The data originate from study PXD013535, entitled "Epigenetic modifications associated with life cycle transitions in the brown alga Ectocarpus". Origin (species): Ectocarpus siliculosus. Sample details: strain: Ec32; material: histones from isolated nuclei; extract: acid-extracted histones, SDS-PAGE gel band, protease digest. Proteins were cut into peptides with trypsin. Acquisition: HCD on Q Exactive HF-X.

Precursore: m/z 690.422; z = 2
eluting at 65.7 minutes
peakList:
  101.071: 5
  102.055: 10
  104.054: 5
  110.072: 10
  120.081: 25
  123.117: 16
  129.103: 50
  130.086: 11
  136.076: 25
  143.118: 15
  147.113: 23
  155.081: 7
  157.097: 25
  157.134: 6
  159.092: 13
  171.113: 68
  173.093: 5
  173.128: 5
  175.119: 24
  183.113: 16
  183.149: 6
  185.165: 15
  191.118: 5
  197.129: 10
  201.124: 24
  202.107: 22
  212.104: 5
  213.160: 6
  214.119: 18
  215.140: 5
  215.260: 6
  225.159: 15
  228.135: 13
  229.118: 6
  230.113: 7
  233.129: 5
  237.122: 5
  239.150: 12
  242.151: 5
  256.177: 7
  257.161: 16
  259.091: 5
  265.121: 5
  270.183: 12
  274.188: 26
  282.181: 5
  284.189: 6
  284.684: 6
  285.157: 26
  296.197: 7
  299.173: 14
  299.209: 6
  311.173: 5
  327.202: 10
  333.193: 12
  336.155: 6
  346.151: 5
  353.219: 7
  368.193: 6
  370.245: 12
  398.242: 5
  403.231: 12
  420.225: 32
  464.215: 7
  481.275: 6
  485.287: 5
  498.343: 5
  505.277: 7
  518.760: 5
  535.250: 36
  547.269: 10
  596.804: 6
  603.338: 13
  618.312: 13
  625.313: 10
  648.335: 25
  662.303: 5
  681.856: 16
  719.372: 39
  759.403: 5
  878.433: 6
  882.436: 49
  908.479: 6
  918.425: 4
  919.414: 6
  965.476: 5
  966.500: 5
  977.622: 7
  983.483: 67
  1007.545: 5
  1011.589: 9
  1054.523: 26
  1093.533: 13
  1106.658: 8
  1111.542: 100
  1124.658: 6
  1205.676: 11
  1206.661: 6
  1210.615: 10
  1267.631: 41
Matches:
- VRIPLALVDEVR - probable, 90%
Modified residues: none
Calculated mass: 1378.8296 Da
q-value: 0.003
Neutral mass: 1378.829 Da
Residues the ladder does not order: V1-R2, P4-D9
Ions assigned: y1 +R 175.119, y2 +V 274.188, y3 +E 403.231, y9 1011.589, y10 +I 1124.658, b2 +VR 256.177, b9 977.622, b10 +E 1106.658, y2-NH3 257.161, b2-NH3 239.150, immonium E 102.055